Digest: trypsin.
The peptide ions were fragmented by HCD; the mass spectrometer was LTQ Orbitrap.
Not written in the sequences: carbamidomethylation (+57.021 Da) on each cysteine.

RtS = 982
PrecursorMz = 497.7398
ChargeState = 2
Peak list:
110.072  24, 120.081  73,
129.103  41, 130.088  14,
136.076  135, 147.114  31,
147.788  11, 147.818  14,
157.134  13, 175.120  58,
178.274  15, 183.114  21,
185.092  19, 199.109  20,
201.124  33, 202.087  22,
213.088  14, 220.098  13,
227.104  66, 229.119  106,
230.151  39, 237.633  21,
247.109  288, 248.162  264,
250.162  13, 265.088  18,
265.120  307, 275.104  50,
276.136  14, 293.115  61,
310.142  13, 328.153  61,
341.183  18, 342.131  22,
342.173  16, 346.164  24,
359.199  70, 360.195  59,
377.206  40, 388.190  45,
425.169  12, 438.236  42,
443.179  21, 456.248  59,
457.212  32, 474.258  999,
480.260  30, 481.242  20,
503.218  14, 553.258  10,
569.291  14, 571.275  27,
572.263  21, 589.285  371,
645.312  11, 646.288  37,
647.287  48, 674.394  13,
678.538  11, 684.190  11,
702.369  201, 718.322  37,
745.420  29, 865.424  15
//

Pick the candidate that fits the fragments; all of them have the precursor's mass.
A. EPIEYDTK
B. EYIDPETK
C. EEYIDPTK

Best fit: B
The b and y ion matches total 5 for A, 8 for B and 3 for C.

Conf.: 0.99
Fragment assignments: 129.103 y1-H2O, 130.088 y1-NH3, 136.076 immonium Y, 147.114 y1, 185.092 int. DP-CO, 199.109 int. PE-CO, 213.088 int. DP, 227.104 int. PE, 229.119 y4-NH3 2+, 230.151 y2-H2O, 237.633 y4 2+, 248.162 y2, 265.120 a2, 275.104 b2-H2O, 293.115 b2, 310.142 int. PET-H2O, 328.153 int. PET, 342.131 int. DPE, 359.199 y3-H2O, 377.206 y3, 388.190 b3-H2O, 443.179 int. DPET, 456.248 y4-H2O, 474.258 y4, 503.218 b4-H2O, 571.275 y5-H2O, 572.263 y5-NH3, 589.285 y5, 702.369 y6